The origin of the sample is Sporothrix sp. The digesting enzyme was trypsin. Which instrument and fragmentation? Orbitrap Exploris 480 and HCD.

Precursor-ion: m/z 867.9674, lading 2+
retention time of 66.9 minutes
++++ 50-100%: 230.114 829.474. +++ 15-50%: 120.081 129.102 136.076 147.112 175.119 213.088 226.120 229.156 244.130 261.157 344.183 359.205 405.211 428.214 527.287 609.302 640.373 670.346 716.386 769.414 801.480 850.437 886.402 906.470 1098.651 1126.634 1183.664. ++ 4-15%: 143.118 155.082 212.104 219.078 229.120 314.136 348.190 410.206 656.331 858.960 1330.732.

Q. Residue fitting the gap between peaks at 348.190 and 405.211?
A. The residue matching the gap of 57.021 is glycine (G), residue mass 57.021.

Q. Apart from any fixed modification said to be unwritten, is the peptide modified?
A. No.

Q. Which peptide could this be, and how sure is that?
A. FRGQQVLPSIGFGSNK
Confidence in the match: 0.99
Other possibilities: n/a

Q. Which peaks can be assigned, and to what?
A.
120.08,immonium F
129.10,y1-H2O
147.11,y1
244.13,y2-NH3
261.16,y2
348.19,y3
405.21,y4
609.30,y6
716.39,b6
801.48,a7
829.47,b7
858.96,precursor-H2O(2+)
906.47,y9
1098.65,a10
1126.63,b10
1183.66,b11
1330.73,b12